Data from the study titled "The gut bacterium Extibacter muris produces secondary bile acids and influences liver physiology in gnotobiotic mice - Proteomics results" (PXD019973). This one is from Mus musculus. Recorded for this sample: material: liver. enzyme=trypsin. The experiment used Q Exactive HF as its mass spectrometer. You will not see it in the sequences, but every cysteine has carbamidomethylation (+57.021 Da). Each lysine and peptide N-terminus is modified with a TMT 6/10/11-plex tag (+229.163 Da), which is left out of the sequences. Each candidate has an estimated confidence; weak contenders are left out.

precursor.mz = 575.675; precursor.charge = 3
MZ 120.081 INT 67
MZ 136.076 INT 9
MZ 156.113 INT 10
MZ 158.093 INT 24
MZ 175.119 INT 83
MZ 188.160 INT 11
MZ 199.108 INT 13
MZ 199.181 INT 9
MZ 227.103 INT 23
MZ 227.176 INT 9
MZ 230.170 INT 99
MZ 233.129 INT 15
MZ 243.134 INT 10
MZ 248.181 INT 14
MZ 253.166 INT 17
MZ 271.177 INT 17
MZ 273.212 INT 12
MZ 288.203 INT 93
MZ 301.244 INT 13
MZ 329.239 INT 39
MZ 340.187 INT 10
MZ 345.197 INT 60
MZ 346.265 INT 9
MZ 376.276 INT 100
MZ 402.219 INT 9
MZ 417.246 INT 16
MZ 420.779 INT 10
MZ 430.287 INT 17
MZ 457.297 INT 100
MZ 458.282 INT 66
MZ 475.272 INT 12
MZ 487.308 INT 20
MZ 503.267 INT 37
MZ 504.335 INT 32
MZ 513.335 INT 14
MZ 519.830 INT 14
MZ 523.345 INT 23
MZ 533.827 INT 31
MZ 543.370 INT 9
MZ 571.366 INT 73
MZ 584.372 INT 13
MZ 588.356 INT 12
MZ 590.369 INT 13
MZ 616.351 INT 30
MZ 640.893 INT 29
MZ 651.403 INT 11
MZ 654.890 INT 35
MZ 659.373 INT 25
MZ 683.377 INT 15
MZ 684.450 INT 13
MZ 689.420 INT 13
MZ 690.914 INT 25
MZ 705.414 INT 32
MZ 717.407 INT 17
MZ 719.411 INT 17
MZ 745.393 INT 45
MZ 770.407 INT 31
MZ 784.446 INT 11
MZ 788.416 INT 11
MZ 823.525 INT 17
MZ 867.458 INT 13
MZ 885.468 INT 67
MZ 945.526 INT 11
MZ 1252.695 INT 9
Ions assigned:
m/z 158.093: y1-NH3
m/z 175.119: y1
m/z 199.108: internal PE-CO
m/z 199.181: internal IL-CO
m/z 227.103: internal PE
m/z 227.176: internal IL
m/z 230.170: intact tag
m/z 243.134: internal EL
m/z 271.177: y2-NH3
m/z 288.203: y2
m/z 340.187: internal PEL
m/z 345.197: b1
m/z 417.246: y3
m/z 420.779: b5²⁺
m/z 430.287: a2
m/z 458.282: b2
m/z 533.827: b7²⁺
m/z 543.370: a3
m/z 571.366: b3
m/z 590.369: b8²⁺
m/z 654.890: b9²⁺
m/z 659.373: y5
m/z 684.450: b4
m/z 690.914: y11²⁺
m/z 719.411: b10²⁺
m/z 770.407: y6-H2O
m/z 788.416: y6
m/z 823.525: b5-NH3
m/z 867.458: y7-H2O
m/z 885.468: y7
Sequence: DILLRPELEELR
Probability: 99%
Molecular formula: C74[13C]4H134N19[15N]O23 | Calculated mass: 1724.0035 Da | Matched intensity: 53% | Cleavages seen: 11 of 11 | Residues the ladder does not order: none